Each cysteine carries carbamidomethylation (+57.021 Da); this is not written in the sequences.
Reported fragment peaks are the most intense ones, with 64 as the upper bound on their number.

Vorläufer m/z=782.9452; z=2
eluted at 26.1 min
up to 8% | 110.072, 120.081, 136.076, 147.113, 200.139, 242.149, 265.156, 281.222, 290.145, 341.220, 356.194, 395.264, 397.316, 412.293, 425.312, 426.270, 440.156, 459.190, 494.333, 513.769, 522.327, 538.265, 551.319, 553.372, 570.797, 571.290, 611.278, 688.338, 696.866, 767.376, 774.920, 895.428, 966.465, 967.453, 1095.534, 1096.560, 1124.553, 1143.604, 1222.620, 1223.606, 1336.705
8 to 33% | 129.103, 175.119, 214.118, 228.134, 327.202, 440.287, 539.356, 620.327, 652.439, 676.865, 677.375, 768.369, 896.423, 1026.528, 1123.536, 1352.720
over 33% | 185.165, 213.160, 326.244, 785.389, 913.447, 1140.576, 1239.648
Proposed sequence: IVIVPSLNPDGRER - 0.90
Modifications: none
Molecular formula: C68H117N21O21
Precursor error: +1.6 ppm
Cleavages seen: 4 of 13
Protein's organism: Homo sapiens
Order not fixed by the main ion series: I1-V2, P5-E13
Labelled peaks:
  175.119 y1
  185.165 a2
  200.139 internal LN-CO
  213.160 b2
  228.134 internal LN
  326.244 b3
  397.316 a4
  425.312 b4
  570.797 y10(2+)
  620.327 y11(2+)
  676.865 y12(2+)
  1123.536 y10-NH3
  1140.576 y10
  1222.620 y11-NH3
  1239.648 y11
  1352.720 y12

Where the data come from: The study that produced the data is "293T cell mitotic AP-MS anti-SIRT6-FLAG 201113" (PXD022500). Material from Homo sapiens was analysed. Recorded for this sample: strain: HEK293T; material: cells; treatment: paclitaxel (mitotic arrest); time: mitosis; medium: DMEM with 10% fetal bovine serum; extract: anti-FLAG immunoprecipitation, in-gel digest. For digestion, trypsin was used. Run on Q Exactive HF, fragmented with HCD.